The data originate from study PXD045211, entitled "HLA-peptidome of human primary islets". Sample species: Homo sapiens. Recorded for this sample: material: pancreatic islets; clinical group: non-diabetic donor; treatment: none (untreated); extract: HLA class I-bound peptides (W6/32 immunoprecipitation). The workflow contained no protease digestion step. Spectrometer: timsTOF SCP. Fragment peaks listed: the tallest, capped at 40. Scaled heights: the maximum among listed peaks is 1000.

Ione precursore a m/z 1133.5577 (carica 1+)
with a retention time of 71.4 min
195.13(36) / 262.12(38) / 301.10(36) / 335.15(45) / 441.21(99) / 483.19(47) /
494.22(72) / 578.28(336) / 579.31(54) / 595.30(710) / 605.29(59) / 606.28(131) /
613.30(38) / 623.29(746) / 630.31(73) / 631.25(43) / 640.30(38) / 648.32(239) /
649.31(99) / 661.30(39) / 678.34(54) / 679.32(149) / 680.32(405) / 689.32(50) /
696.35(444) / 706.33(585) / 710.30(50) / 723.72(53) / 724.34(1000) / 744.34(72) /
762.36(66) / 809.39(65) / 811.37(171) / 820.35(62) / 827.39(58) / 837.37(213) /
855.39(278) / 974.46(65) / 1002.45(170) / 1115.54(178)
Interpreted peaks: 262.12 -> internal FN; 595.30 -> a5; 605.29 -> b5-H2O; 606.28 -> b5-NH3; 623.29 -> b5; 630.31 -> y5-H2O; 648.32 -> y5; 649.31 -> y5 isotope; 696.35 -> a6; 706.33 -> b6-H2O; 724.34 -> b6; 744.34 -> y6-H2O; 762.36 -> y6; 827.39 -> a7; 837.37 -> b7-H2O; 855.39 -> b7; 974.46 -> a8; 1002.45 -> b8; 1115.54 -> parent-H2O
Ranked matches:
1. (pyro)-QLFNHTMFI [very strong, 99%]
Chemical formula: C54H76N12O13S; Theoretical neutral mass: 1132.5376 Da; Precursor mass error: +11.4 ppm; Share of listed intensity explained: 73%; Stretches of unproven order: Q1-F3